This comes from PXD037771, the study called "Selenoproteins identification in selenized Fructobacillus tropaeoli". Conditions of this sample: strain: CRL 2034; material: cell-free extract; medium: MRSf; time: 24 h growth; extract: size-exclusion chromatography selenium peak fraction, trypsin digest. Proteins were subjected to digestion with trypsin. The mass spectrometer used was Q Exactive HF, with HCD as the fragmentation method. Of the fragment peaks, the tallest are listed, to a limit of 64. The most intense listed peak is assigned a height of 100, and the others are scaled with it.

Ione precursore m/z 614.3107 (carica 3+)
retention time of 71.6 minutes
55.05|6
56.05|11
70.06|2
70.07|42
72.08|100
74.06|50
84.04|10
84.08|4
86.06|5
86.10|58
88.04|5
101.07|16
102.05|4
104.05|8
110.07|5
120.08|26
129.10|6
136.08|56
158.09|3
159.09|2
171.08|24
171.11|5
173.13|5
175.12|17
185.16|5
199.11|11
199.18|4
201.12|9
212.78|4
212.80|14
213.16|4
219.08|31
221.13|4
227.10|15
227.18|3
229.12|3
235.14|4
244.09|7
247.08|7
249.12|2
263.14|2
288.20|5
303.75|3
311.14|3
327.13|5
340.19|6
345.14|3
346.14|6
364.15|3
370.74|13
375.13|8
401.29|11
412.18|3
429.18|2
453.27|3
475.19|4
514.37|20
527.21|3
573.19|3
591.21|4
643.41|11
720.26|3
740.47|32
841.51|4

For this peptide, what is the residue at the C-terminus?
Arginine (R)

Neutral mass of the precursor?
It is 1839.910 Da, since (m/z − 1.00728) × 3 gives that value.

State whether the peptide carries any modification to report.
No modification to report.

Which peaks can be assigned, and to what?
{"y1": 175.12, "y2": 288.20, "y3": 401.29, "y4": 514.37, "y5": 643.41, "y6": 740.47, "y6++": 370.74, "y7": 841.51, "b2": 247.08, "b3": 375.13, "b5": 591.21, "y1-NH3": 158.09, "b5-H2O": 573.19, "b6-H2O": 720.26, "a1": 88.04, "a2": 219.08, "internal-TP-CO": 171.11, "internal-VT-CO": 173.13, "internal-TP": 199.11, "internal-IL-CO": 199.18, "internal-VT": 201.12, "internal-TF-CO": 221.13, "internal-PE": 227.10, "internal-IL": 227.18, "internal-YV-CO": 235.14, "internal-QD": 244.09, "internal-TF": 249.12, "internal-YV": 263.14, "internal-FY": 311.14, "internal-QDT-H2O": 327.13, "internal-PEI": 340.19, "internal-QDT": 345.14, "internal-TFY": 412.18, "internal-PEIL": 453.27, "internal-DTFY": 527.21, "imm(P)": 70.07, "imm(V)": 72.08, "imm(T)": 74.06, "imm(E-H2O)": 84.04, "imm(L/I)": 86.10, "imm(Q)": 101.07, "imm(E)": 102.05, "imm(M)": 104.05, "imm(F)": 120.08, "imm(Y)": 136.08}

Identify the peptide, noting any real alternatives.
DMQDTFYVTPEILLR 0.99

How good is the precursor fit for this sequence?
The computed m/z is 614.3098; the error is therefore +1.4 ppm.

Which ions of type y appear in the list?
y1, y2, y3, y4, y5, y6 and y7.

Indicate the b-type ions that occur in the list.
b2, b3 and b5.